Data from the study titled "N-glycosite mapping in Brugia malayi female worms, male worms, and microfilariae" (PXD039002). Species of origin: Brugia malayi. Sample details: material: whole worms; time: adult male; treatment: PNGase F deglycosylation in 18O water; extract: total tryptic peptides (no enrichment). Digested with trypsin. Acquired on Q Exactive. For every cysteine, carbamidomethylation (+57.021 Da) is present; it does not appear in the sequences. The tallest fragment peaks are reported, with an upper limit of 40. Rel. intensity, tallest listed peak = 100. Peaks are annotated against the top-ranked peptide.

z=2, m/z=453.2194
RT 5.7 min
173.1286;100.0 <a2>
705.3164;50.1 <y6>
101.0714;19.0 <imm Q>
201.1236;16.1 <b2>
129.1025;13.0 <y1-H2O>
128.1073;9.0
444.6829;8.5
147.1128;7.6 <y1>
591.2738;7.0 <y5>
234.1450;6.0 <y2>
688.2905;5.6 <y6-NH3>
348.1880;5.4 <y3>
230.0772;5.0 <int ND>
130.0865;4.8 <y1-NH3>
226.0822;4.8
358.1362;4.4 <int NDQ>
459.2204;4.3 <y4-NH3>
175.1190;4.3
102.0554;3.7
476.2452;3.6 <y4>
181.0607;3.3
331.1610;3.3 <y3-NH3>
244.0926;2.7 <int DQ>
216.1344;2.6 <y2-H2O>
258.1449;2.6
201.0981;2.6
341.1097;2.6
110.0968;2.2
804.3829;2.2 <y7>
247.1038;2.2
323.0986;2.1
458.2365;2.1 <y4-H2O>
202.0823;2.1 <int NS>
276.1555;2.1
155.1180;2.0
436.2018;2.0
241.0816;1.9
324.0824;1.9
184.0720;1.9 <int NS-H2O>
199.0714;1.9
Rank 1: TVNDQNSK
Chance of being right: 99%
Modified residues: none
Formula: C35H60N12O16
Error: -0.9 ppm
Share of listed intensity explained: 82%
Cleavages seen: 7 of 7
From protein: Major antigen (Bma-lfi-1.2, A0A4E9EQ38)
Location: 1220-1227
Protein's organism: Brugia malayi
Observed mass: 904.424 Da